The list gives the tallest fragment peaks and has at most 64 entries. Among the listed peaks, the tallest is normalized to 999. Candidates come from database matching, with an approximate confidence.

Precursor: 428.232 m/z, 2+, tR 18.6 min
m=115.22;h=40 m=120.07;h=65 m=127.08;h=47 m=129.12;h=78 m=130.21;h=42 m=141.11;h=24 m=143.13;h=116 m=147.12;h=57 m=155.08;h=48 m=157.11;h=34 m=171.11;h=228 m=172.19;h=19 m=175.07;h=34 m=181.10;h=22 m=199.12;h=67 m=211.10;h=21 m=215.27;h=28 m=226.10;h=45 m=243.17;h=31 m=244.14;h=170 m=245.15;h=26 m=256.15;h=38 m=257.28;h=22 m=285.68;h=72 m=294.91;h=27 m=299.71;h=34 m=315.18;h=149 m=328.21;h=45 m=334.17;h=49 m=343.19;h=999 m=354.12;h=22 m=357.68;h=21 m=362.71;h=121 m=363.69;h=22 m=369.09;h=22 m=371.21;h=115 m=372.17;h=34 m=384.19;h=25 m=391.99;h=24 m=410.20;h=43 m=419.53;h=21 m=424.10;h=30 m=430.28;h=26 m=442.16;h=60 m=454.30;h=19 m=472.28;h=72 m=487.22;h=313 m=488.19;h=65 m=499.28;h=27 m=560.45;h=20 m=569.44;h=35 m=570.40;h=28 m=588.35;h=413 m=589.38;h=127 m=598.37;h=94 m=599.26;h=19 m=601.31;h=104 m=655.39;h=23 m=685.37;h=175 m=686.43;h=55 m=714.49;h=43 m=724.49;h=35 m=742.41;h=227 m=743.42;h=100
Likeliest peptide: LGPTGDAPK
P(correct): 0.99
Other possibilities: none
PTMs: none | Formula: C37H62N10O13 | Matched intensity: 65% | Cleavages seen: 8 of 8 | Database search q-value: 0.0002 | Measured neutral mass: 854.449 Da | Residues the ladder does not order: none
Peak annotations: y7++ = 343.19 | y6 = 588.35 | y5 = 487.22 | b2 = 171.11 | y8 = 742.41 | y7 = 685.37 | y2 = 244.14 | y3 = 315.18 | y6 isotope = 589.38 | y8-H2O++ = 362.71 | a2 = 143.13 | y8 isotope = 743.42 | y1-H2O = 129.12 | y5 isotope = 488.19 | y1 = 147.12 | y7 isotope = 686.43 | y4 = 430.28

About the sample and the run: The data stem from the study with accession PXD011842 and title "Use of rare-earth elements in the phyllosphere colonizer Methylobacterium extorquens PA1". Sampled organism(s): Methylorubrum extorquens PA1. Experimental condition: strain: PA1; material: bacterial cells; setting: in planta (Arabidopsis thaliana phyllosphere). Peptides were produced with trypsin as the protease. Setup: Orbitrap Fusion, HCD. Low-resolution MS/MS; allow 0.5 m/z on fragment masses.